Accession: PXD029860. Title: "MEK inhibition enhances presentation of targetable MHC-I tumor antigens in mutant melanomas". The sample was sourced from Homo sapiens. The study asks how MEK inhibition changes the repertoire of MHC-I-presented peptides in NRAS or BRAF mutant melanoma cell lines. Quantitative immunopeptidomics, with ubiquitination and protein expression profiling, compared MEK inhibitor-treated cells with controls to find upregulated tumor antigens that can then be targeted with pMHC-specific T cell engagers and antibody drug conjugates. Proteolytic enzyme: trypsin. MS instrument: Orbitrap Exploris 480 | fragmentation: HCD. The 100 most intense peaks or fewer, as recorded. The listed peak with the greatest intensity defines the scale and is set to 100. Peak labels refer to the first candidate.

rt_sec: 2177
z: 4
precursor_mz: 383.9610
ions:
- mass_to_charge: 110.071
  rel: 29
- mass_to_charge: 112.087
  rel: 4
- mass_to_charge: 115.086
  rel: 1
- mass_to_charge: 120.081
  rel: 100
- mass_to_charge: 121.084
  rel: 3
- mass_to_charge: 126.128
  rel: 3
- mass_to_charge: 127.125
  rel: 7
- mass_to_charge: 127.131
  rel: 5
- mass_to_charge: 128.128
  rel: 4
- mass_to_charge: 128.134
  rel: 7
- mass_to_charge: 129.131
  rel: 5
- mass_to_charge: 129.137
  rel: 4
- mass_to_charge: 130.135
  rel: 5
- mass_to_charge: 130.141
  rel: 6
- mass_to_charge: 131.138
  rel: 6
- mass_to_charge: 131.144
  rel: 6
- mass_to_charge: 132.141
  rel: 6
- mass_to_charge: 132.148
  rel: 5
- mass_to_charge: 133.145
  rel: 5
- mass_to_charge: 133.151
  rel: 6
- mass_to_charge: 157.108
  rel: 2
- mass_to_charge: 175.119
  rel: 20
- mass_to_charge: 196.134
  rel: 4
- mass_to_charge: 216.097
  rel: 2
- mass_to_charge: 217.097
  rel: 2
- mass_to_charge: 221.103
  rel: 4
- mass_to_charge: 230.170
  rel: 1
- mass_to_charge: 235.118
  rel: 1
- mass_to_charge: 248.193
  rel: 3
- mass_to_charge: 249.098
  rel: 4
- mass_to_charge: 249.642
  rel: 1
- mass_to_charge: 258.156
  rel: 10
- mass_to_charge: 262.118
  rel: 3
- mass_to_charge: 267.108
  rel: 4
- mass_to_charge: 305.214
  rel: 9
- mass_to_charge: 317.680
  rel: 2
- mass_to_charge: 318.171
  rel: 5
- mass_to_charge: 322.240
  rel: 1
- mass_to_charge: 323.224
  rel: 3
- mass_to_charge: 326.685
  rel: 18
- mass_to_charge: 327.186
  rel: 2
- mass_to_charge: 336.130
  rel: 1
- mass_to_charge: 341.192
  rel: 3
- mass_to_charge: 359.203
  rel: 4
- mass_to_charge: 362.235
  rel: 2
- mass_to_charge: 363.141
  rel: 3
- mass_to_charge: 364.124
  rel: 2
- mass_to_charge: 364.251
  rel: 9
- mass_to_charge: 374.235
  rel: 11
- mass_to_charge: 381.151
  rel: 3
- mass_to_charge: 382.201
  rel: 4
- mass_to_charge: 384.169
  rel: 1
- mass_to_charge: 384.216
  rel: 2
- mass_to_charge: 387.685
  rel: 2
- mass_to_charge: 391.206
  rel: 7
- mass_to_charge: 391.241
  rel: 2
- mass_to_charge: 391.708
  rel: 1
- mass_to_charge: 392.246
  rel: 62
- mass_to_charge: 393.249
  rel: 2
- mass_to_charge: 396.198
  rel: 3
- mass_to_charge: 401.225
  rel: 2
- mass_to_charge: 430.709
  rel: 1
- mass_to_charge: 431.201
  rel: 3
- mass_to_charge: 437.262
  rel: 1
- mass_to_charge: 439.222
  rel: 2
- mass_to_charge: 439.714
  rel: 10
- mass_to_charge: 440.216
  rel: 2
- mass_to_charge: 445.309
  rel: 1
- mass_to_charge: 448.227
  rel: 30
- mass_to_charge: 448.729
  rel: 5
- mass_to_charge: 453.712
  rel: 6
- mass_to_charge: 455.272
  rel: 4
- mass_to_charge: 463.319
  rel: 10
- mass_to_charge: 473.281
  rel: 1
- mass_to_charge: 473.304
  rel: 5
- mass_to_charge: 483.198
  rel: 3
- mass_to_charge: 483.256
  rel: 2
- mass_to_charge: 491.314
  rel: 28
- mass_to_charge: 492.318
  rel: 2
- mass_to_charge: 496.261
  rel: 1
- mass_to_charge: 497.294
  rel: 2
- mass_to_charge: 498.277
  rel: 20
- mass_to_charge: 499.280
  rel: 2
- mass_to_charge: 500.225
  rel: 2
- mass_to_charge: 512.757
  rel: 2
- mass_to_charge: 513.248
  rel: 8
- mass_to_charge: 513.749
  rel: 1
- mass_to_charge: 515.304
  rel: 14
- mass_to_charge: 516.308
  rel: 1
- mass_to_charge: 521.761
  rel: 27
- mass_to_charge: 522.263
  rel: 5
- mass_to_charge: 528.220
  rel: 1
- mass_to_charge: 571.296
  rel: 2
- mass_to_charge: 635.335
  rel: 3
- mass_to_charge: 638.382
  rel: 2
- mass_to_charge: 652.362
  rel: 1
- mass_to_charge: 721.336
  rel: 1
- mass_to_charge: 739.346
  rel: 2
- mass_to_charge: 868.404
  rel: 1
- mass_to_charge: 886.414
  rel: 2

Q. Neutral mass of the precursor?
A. 1531.815 Da, i.e. (m/z − 1.00728) × 4.

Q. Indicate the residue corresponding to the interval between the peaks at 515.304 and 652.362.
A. With a residue mass of 137.059, histidine (H) matches the gap of 137.058.

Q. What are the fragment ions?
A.
120.081: F immonium
392.246: b1+
448.227: y7++
110.071: H immonium
491.314: b2+
521.761: y8++
175.119: y1+
498.277: y4-NH3+
326.685: y5++
515.304: y4+
463.319: a2+
258.156: y4++
439.714: y7-NH3++
364.251: a1+
305.214: intact tag
513.248: y8-NH3++
128.134: reporter ion
127.125: reporter ion
391.206: y6++
132.141: reporter ion
131.144: reporter ion
133.151: reporter ion
130.141: reporter ion
131.138: reporter ion
132.148: reporter ion
522.263: y8++ isotope
129.131: reporter ion
473.304: b2-H2O+
448.729: y7++ isotope
318.171: y5-NH3++
127.131: reporter ion
133.145: reporter ion
130.135: reporter ion
382.201: y6-H2O++
128.128: reporter ion
129.137: reporter ion
249.098: internal EH-H2O
112.087: R-NH3 immonium
267.108: internal EH
635.335: y5-NH3+
341.192: internal PSR
262.118: internal FN
126.128: reporter ion
121.084: F immonium isotope
381.151: internal NEH
363.141: internal NEH-H2O
638.382: b3+
497.294: y4-H2O+
317.680: y5-H2O++
157.108: y1-H2O+
439.222: y7-H2O++
393.249: b1+ isotope
499.280: y4-NH3+ isotope
571.296: y9++
512.757: y8-H2O++
327.186: y5++ isotope
440.216: y7-NH3++ isotope
492.318: b2+ isotope
401.225: y3-NH3+
513.749: y8-NH3++ isotope
235.118: internal HP
249.642: y4-NH3++
391.708: y6++ isotope
528.220: internal FNEH
652.362: y5+
516.308: y4+ isotope

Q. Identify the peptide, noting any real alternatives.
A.
1) [TMTpro]-SVFNEHPSRR 99%

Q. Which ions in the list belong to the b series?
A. b1, b2 and b3.